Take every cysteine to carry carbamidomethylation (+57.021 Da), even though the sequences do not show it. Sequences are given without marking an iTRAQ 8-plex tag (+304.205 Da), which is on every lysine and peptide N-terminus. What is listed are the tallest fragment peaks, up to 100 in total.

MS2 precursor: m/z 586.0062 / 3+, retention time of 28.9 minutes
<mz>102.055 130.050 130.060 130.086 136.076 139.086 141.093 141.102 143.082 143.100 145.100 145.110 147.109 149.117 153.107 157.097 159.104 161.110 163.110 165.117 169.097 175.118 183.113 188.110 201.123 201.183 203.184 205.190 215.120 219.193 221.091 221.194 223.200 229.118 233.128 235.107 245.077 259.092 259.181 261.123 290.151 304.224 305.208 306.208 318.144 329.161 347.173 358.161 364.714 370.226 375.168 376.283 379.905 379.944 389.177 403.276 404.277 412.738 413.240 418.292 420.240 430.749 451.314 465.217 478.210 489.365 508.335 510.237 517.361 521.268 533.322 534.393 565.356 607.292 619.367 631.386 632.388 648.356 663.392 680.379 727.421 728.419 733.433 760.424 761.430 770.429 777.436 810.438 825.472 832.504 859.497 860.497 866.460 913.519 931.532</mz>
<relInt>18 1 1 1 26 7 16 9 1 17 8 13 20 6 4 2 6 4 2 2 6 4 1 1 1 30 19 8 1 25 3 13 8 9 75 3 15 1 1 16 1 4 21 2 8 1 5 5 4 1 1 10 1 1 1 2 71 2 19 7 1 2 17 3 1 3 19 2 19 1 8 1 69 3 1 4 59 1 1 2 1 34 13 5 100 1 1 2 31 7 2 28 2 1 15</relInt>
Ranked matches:
- VLDEVAPYGGK [secure, 99%]
PTMs: only the fixed ones
Precursor mass error: -3.4 ppm
Matched intensity: 71%
Cleavages seen: 10 of 10
From protein: Membrane protein of uknown function UCP014873 (MAE_59180, B0JJ32)
Measured neutral mass: 1754.997 Da
Residues the ladder does not order: none
Ion assignments: b(4) = 761.430, internal PY-CO = 233.128, b(1) = 404.277, y(3) = 565.356, b(3) = 632.388, y(4) = 728.419, y(5) = 825.472, b(5) = 860.497, Imm-Y = 136.076, whole tag = 305.208, y(2) = 508.335, b(2) = 517.361, y(5)++ = 413.240, Imm-E = 102.055, y(1) = 451.314, internal PY = 261.123, b(6) = 931.532, internal DE = 245.077, a(4) = 733.433, a(1) = 376.283, internal AP-CO = 141.102, internal LD = 229.118, internal PYG = 318.144, a(5) = 832.504, internal AP = 169.097, internal LDE = 358.161, y(4)++ = 364.714, internal YG = 221.091, a(2) = 489.365, b(6)-H2O = 913.519, internal APYG = 389.177, internal LD-CO = 201.123

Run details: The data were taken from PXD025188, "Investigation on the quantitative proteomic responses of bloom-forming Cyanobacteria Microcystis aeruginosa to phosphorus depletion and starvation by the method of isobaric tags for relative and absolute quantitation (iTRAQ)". The sample was prepared from Microcystis aeruginosa. Cells ground in liquid nitrogen, TCA/acetone precipitation, SDT lysis, FASP trypsin digestion, 8-plex iTRAQ labelling, pooled, SCX fractionation into 15 fractions, C18 nanoLC-MS/MS (60 min) on Q Exactive, positive mode, top-10 HCD. The sample: strain: FACHB-905; material: cells; medium: BG-11 with varied phosphorus; time: 7 days; mixed conditions: phosphorus 5.4 mg/L (2 replicates), 0.054 mg/L (3 replicates), 0 mg/L (3 replicates); fraction: SCX fraction 6. Proteolytic enzyme: trypsin. Peptides were fragmented with HCD and the spectra were recorded on Q Exactive HF.